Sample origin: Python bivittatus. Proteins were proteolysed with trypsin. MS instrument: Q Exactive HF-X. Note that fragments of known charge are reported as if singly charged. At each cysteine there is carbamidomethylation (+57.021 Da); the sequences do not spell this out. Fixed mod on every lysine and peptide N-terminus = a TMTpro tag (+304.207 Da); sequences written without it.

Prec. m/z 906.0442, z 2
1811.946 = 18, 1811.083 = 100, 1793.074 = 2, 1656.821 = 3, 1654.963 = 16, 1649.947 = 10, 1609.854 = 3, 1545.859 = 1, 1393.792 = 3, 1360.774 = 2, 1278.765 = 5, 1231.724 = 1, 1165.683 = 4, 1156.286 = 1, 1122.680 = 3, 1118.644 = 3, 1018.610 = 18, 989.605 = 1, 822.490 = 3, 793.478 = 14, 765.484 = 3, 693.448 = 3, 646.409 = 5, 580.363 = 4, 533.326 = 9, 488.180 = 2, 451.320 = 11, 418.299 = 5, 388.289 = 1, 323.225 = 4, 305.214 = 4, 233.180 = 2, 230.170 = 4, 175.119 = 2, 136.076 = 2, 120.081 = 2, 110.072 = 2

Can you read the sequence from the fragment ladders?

Precursor m/z 906.0442, charge 2+, neutral mass 1810.074 Da.

With water plus a proton (19.018) as the starting point, the y ladder from the C-terminus reads:
y1 451.320: +432.302 = K(+304.21)
y2 580.363: +129.043 = E
y3 693.448: +113.085 = L/I
y4 822.490: +129.042 = E
y6 1018.610: +196.120 = a gap (could be P + V, in either order)
y7 1165.683: +147.073 = F
y8 1278.765: +113.082 = L/I
y9 1393.792: +115.027 = D
From the last y ion up to MH+: 417.29 = L/I with the terminal +304.21

b ions, from the N-terminus, starting at a proton (1.007):
b1 418.299: +417.292 = L/I with the terminal +304.21
b2 533.326: +115.027 = D
b3 646.409: +113.083 = L/I
b4 793.478: +147.069 = F
b6 989.605: +196.127 = a gap (could be P + V, in either order)
b7 1118.644: +129.039 = E
b8 1231.724: +113.080 = L/I
b9 1360.774: +129.050 = E
Interval from the last b ion to the full peptide (MH+ less H2O): 432.30 = K(+304.21)

So far the sequence reads LDLF<gap 196.127>ELEK, with masses in place of the unread parts. Mass does not tell L from I, so L stands for either.

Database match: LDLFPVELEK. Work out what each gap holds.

196.127 = PV (calculated 196.121)
Peptide mass: 1810.074 Da (calculated).

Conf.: 99%
Fragment assignments: 120.081 Imm-F; 305.214 intact tag; 418.299 b_1; 451.320 y_1; 533.326 b_2; 580.363 y_2; 646.409 b_3; 693.448 y_3; 765.484 a_4; 793.478 b_4; 822.490 y_4; 989.605 b_6; 1018.610 y_6; 1118.644 b_7; 1165.683 y_7; 1231.724 b_8; 1278.765 y_8; 1360.774 b_9; 1393.792 y_9; 1811.083 parent